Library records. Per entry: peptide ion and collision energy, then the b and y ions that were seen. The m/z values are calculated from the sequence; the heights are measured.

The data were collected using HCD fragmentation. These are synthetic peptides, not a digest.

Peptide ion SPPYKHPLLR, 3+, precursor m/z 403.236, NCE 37
'175.119','47' <y1>;
'185.092','9' <b2>;
'249.674','11' <y4++>;
'282.145','2' <b3>;
'288.203','14' <y2>;
'318.203','12' <y5++>;
'382.250','3' <y6++>;
'401.287','17' <y3>;
'463.782','3' <y7++>;
'498.340','100' <y4>;
'512.309','7' <y8++>;
'635.399','44' <y5>;
'763.494','25' <y6>;
'926.557','12' <y7>

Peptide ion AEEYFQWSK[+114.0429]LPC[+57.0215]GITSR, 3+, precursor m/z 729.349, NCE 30
'175.119','3' <y1>;
'201.087','21' <b2>;
'262.151','2' <y2>;
'330.130','13' <b3>;
'363.199','5' <y3>;
'395.697','30' <y7++>;
'452.239','4' <y8++>;
'476.283','1' <y4>;
'493.193','4' <b4>;
'533.304','10' <y5>;
'573.308','2' <y9++>;
'616.824','3' <y10++>;
'640.261','3' <b5>;
'693.335','14' <y6>;
'709.864','4' <y11++>;
'768.320','3' <b6>;
'773.893','2' <y12++>;
'790.388','100' <y7>;
'847.428','4' <y13++>;
'903.472','14' <y8>;
'954.399','4' <b7>;
'993.481','1' <y15++>;
'1041.431','1' <b8>;
'1145.609','3' <y9>;
'1232.642','5' <y10>;
'1283.569','1' <b9>;
'1418.721','3' <y11>

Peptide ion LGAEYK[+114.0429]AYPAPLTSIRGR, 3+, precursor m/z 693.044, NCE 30
'171.113','12' <b2>;
'175.119','4' <y1>;
'242.150','7' <b3>;
'371.193','8' <b4>;
'450.275','13' <y8++>;
'534.320','65' <y10++>;
'615.851','44' <y11++>;
'651.370','100' <y12++>;
'689.405','4' <y6>;
'772.439','60' <y13++>;
'776.394','7' <b6>;
'845.446','3' <b15++>;
'847.431','5' <b7>;
'853.970','50' <y14++>;
'899.542','3' <y8>;
'918.492','17' <y15++>;
'954.010','7' <y16++>;
'982.521','21' <y17++>;
'1010.494','4' <b8>

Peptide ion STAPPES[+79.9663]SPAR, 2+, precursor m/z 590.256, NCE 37
'175.119','11' <y1>;
'189.087','10' <b2>;
'343.209','39' <y3>;
'412.171','47' <y7++>;
'460.697','100' <y8++>;
'597.239','5' <y5>;
'823.335','48' <y7>;
'920.387','17' <y8>

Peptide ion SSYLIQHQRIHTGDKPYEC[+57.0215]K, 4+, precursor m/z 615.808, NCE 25
'175.071','14' <b2>;
'307.143','14' <y2>;
'338.135','14' <b3>;
'348.655','21' <y5++>;
'412.702','7' <y6++>;
'451.219','14' <b4>;
'544.603','7' <y13+++>;
'588.976','21' <b15+++>;
'590.290','14' <y14+++>;
'632.976','36' <y15+++>;
'670.671','64' <y16+++>;
'696.302','14' <y5>;
'708.365','64' <y17+++>;
'718.696','7' <b18+++>;
'762.720','100' <y18+++>;
'791.730','14' <y19+++>;
'882.961','14' <b15++>

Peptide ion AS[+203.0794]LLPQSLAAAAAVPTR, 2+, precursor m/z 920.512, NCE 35
'373.219','23' <y3>;
'472.288','9' <y4>;
'543.325','11' <y5>;
'614.362','11' <y6>;
'626.854','11' <y13++>;
'685.399','17' <y7>;
'756.436','24' <y8>;
'827.473','32' <y9>;
'940.557','14' <y10>;
'1027.589','27' <y11>;
'1155.648','9' <y12>;
'1252.701','100' <y13>;
'1365.785','3' <y14>

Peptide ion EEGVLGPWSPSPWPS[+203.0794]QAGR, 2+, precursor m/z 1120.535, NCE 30
'175.119','4' <y1>;
'232.140','13' <y2>;
'303.178','12' <y3>;
'316.114','21' <b3>;
'415.182','27' <b4>;
'528.266','7' <b5>;
'585.288','20' <b6>;
'682.341','4' <b7>;
'818.400','49' <y6>;
'828.394','7' <y13++>;
'868.420','7' <b8>;
'955.452','22' <b9>;
'1101.532','35' <y8>;
'1139.537','5' <b11>;
'1188.564','5' <y9>;
'1285.617','100' <y10>;
'1372.649','33' <y11>;
'1655.781','20' <y13>;
'1712.803','20' <y14>

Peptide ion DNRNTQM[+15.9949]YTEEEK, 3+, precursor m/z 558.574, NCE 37
'147.113','64' <y1>;
'276.155','81' <y2>;
'301.138','50' <b5++>;
'365.167','21' <b6++>;
'386.178','23' <b3>;
'405.198','46' <y3>;
'500.221','39' <b4>;
'534.241','68' <y4>;
'601.269','63' <b5>;
'635.288','100' <y5>;
'729.327','79' <b6>;
'798.352','86' <y6>;
'876.363','19' <b7>;
'945.387','30' <y7>

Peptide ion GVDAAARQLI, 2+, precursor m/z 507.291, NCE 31
'132.102','23' <y1>;
'157.097','42' <b2>;
'245.186','8' <y2>;
'272.124','48' <b3>;
'343.161','11' <b4>;
'385.201','5' <b8++>;
'414.198','7' <b5>;
'441.743','2' <b9++>;
'485.235','5' <b6>;
'529.346','15' <y4>;
'600.383','52' <y5>;
'641.337','11' <b7>;
'671.420','70' <y6>;
'742.457','42' <y7>;
'769.395','30' <b8>;
'857.484','100' <y8>;
'882.479','22' <b9>

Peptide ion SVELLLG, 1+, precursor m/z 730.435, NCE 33
'187.108','22' <b2>;
'189.123','5' <y2>;
'302.207','3' <y3>;
'316.150','75' <b3>;
'429.234','100' <b4>;
'542.318','44' <b5>;
'655.403','5' <b6>

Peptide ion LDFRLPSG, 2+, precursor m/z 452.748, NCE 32
'229.118','17' <b2>;
'260.124','23' <y3>;
'265.158','2' <y5++>;
'266.648','2' <b4++>;
'371.716','3' <b6++>;
'373.208','3' <y4>;
'529.309','10' <y5>;
'532.288','26' <b4>;
'645.372','17' <b5>;
'676.378','100' <y6>;
'791.405','95' <y7>